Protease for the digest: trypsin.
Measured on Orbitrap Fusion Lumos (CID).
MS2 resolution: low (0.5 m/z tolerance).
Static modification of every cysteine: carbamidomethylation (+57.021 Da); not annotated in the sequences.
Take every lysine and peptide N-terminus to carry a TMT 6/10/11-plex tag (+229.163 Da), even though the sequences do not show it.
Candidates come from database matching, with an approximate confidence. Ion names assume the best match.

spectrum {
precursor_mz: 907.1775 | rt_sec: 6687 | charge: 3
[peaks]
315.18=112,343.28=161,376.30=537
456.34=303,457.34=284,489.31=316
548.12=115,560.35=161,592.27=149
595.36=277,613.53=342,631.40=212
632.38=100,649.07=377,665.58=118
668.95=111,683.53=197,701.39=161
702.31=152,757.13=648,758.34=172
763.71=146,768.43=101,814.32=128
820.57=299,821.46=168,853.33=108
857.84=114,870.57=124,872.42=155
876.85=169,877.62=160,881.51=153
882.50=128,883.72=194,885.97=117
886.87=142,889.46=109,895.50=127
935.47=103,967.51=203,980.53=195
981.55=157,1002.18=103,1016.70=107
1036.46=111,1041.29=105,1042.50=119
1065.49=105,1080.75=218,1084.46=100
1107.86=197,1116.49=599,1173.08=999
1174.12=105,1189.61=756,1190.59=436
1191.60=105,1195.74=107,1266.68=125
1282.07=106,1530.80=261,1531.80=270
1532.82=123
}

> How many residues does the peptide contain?
It has 21 residues.

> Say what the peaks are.
376.30 (y1), 489.31 (y2), 560.35 (y3), 631.40 (y4), 1189.61 (y9), 595.36 (y9^2), 668.95 (y10^2), 870.57 (y14^2), 768.43 (b5), 881.51 (b6), 980.53 (b7), 649.07 (b10^2), 1530.80 (b12), 814.32 (b13^2), 1116.49 (b19^2), 1173.08 (b20^2), 967.51 (y16-H2O^2), 683.53 (b11-H2O^2), 757.13 (b12-H2O^2), 613.53 (b9^2 or y4-H2O), 1080.75 (b18^2 or y18-H2O^2), 632.38 (y4 M+1), 1190.59 (y9 M+1), 1531.80 (b12 M+1)

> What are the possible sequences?
1. SPQLILVNMASFPECTAAAIK, 99%